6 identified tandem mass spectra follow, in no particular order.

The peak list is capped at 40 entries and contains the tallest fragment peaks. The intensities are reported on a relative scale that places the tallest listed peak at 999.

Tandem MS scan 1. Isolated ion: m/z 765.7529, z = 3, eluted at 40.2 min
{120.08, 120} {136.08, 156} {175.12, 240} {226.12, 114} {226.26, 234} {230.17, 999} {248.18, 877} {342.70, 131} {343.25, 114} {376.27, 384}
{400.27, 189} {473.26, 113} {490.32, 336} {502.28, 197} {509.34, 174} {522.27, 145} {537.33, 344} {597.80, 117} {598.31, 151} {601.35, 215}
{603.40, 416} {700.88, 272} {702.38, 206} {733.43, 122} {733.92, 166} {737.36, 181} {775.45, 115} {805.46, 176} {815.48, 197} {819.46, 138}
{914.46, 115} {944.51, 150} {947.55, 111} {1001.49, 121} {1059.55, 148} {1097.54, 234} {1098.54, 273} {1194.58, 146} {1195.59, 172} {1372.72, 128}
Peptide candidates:
- (tmt)-SGQVTLEDTSTSGTVINK(tmt)	fairly confident, 90%
Modified residues: a TMT 6/10/11-plex tag on the N-terminus and a TMT 6/10/11-plex tag on K18; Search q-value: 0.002; Taxon: Homo sapiens
Fragment matches: 376.27 [y1] | 490.32 [y2] | 603.40 [y3] | 502.28 [b3] | 601.35 [b4] | 815.48 [b6] | 944.51 [b7] | 1059.55 [b8] | 230.17 [intact tag]

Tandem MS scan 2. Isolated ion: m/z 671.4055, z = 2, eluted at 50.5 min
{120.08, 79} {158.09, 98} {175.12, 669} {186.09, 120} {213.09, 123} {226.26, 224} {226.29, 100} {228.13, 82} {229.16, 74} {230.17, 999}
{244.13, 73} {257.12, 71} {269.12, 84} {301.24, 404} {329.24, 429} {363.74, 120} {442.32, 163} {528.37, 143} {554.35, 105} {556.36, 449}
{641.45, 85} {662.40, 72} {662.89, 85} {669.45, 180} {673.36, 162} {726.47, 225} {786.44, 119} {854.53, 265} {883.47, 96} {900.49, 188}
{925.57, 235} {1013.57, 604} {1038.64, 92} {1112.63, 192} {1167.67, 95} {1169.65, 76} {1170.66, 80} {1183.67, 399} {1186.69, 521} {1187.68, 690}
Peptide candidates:
- (tmt)-VLNLGQALER	confident, 99%
Modified residues: a TMT 6/10/11-plex tag on the N-terminus; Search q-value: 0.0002; Taxon: Homo sapiens
Fragment matches: 175.12 [y1] | 673.36 [y6] | 786.44 [y7] | 900.49 [y8] | 1013.57 [y9] | 329.24 [b1] | 442.32 [b2] | 556.36 [b3] | 669.45 [b4] | 726.47 [b5] | 854.53 [b6] | 925.57 [b7] | 1038.64 [b8] | 158.09 [y1-17] | 883.47 [y8-17] | 301.24 [a1] | 528.37 [a3] | 641.45 [a4] | 662.40 [parent-18^2] | 662.89 [parent-17^2] | 186.09 [GQ internal] | 228.13 [LN internal] | 257.12 [GQA internal] | 230.17 [intact tag]

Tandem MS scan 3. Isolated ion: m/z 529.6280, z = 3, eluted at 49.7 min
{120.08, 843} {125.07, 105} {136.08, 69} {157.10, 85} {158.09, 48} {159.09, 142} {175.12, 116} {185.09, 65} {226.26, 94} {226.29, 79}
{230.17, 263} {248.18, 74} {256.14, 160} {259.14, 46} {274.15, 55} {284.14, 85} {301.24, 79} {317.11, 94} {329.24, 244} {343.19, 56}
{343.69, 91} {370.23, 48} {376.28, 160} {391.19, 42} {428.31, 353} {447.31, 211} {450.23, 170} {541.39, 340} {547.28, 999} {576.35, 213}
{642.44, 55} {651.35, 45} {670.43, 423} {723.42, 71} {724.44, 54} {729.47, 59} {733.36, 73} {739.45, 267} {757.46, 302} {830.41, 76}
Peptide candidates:
- (tmt)-VVLESPWPSSTR	confident, 99%
Modified residues: a TMT 6/10/11-plex tag on the N-terminus; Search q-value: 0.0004; Taxon: Homo sapiens
Fragment matches: 175.12 [y1] | 450.23 [y4] | 547.28 [y5] | 274.15 [y5^2] | 733.36 [y6] | 830.41 [y7] | 329.24 [b1] | 428.31 [b2] | 541.39 [b3] | 670.43 [b4] | 757.46 [b5] | 158.09 [y1-17] | 259.14 [y2-17] | 739.45 [b5-18] | 301.24 [a1] | 642.44 [a4] | 157.10 [SP-28 internal] | 185.09 [SP internal] | 256.14 [PW-28 internal] | 284.14 [PW internal] | 159.09 [imm(W)] | 230.17 [intact tag]

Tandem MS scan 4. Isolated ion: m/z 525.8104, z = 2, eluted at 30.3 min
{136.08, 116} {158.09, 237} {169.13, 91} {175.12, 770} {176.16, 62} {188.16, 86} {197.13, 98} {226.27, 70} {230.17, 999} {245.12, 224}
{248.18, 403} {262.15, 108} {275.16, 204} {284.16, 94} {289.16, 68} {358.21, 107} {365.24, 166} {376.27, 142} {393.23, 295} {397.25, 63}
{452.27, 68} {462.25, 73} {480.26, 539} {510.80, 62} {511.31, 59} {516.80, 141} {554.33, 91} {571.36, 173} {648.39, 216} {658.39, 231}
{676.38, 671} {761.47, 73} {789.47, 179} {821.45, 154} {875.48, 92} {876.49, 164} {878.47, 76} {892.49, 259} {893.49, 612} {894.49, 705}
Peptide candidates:
- (tmt)-YSPVLSR	confident, 98%
Modified residues: a TMT 6/10/11-plex tag on the N-terminus; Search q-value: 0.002; Taxon: Homo sapiens
Fragment matches: 175.12 [y1] | 262.15 [y2] | 571.36 [y5] | 658.39 [y6] | 393.23 [b1] | 480.26 [b2] | 676.38 [b4] | 789.47 [b5] | 158.09 [y1-17] | 245.12 [y2-17] | 358.21 [y3-17] | 554.33 [y5-17] | 462.25 [b2-18] | 365.24 [a1] | 452.27 [a2] | 648.39 [a4] | 761.47 [a5] | 516.80 [parent-18^2] | 169.13 [PV-28 internal] | 197.13 [PV internal] | 284.16 [SPV internal] | 397.25 [SPVL internal] | 136.08 [imm(Y)] | 230.17 [intact tag]

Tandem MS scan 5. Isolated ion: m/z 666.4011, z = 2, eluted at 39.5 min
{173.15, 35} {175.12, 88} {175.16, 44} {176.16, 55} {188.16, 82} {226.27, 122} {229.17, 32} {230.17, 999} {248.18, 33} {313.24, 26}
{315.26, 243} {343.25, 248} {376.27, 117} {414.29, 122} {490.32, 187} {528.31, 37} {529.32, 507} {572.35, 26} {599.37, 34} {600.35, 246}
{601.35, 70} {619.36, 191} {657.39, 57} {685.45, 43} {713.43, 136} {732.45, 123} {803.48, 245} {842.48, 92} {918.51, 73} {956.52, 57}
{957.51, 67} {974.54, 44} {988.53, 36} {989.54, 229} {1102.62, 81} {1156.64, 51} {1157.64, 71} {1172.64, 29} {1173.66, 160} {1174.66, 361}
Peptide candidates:
- (tmt)-IADAIENK(tmt)	confident, 99%
Modified residues: a TMT 6/10/11-plex tag on the N-terminus and a TMT 6/10/11-plex tag on K8; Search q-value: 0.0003; Taxon: Homo sapiens
Fragment matches: 376.27 [y1] | 490.32 [y2] | 619.36 [y3] | 732.45 [y4] | 803.48 [y5] | 918.51 [y6] | 989.54 [y7] | 343.25 [b1] | 414.29 [b2] | 529.32 [b3] | 600.35 [b4] | 713.43 [b5] | 842.48 [b6] | 956.52 [b7] | 601.35 [y3-18] | 315.26 [a1] | 572.35 [a4] | 657.39 [parent-18^2] | 230.17 [intact tag] | 957.51 [b7 iso1]

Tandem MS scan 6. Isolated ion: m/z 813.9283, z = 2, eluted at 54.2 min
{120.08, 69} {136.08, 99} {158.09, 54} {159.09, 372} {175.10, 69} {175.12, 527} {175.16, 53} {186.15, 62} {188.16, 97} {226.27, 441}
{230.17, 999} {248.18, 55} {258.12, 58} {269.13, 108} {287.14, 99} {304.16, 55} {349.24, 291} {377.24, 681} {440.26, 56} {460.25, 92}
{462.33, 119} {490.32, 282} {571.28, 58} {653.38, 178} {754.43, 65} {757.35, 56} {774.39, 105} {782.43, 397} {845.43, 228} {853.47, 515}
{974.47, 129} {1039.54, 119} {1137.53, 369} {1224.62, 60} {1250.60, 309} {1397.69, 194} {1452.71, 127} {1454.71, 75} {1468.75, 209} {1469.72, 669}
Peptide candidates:
- (tmt)-FIYEAWQGVER	confident, 99%
Modified residues: a TMT 6/10/11-plex tag on the N-terminus; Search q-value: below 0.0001; Taxon: Homo sapiens
Fragment matches: 175.12 [y1] | 304.16 [y2] | 460.25 [y4] | 774.39 [y6] | 845.43 [y7] | 974.47 [y8] | 1137.53 [y9] | 1250.60 [y10] | 377.24 [b1] | 490.32 [b2] | 653.38 [b3] | 782.43 [b4] | 853.47 [b5] | 1039.54 [b6] | 1224.62 [b8] | 158.09 [y1-17] | 287.14 [y2-17] | 571.28 [y5-17] | 757.35 [y6-17] | 349.24 [a1] | 462.33 [a2] | 754.43 [a4] | 258.12 [AW internal] | 120.08 [imm(F)] | 136.08 [imm(Y)] | 159.09 [imm(W)] | 230.17 [intact tag]

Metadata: The origin of the sample is Homo sapiens. Digestion protease: trypsin. Note that the data were acquired on Orbitrap Fusion with HCD fragmentation.